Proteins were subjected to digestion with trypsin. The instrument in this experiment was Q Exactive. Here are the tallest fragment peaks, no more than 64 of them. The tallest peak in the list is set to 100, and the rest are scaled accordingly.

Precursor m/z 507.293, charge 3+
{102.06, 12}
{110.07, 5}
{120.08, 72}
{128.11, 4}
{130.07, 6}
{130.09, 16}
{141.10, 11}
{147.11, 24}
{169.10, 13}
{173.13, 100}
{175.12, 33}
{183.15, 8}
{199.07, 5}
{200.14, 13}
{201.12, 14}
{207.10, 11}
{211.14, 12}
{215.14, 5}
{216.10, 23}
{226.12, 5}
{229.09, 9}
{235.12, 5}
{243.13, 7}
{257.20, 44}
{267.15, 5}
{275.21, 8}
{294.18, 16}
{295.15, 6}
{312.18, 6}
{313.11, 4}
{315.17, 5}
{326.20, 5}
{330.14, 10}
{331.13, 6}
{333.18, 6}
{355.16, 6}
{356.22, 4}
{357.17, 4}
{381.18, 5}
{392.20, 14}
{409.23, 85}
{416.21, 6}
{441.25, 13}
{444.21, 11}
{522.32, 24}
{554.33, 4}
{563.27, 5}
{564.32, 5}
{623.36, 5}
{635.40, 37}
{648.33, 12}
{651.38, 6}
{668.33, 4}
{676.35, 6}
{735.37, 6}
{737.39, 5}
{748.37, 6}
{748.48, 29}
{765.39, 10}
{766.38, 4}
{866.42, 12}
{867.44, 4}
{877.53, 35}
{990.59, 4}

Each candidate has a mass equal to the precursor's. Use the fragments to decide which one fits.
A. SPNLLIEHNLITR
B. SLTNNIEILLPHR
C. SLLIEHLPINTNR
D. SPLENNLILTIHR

Selected: B, SLTNNIEILLPHR.

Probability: 0.99
Annotation:
- 102.06: immonium E
- 110.07: immonium H
- 173.13: a2+
- 175.12: y1+
- 183.15: int LP-CO
- 201.12: b2+
- 211.14: int LP
- 215.14: int LT
- 216.10: int TN
- 229.09: int NN
- 235.12: int PH
- 243.13: int IE
- 295.15: y2-NH3+
- 312.18: y2+
- 330.14: int TNN
- 356.22: int IEI
- 357.17: int NIE
- 392.20: y3-NH3+
- 409.23: y3+
- 416.21: b4+
- 522.32: y4+
- 635.40: y5+
- 748.48: y6+
- 877.53: y7+
Probable second peptide in the scan: SENLVLMSPEQFK (3+), giving y1+ 147.11, y2+ 294.18, b3+ 331.13, b4+ 444.21, y5+ 648.33, y6+ 735.37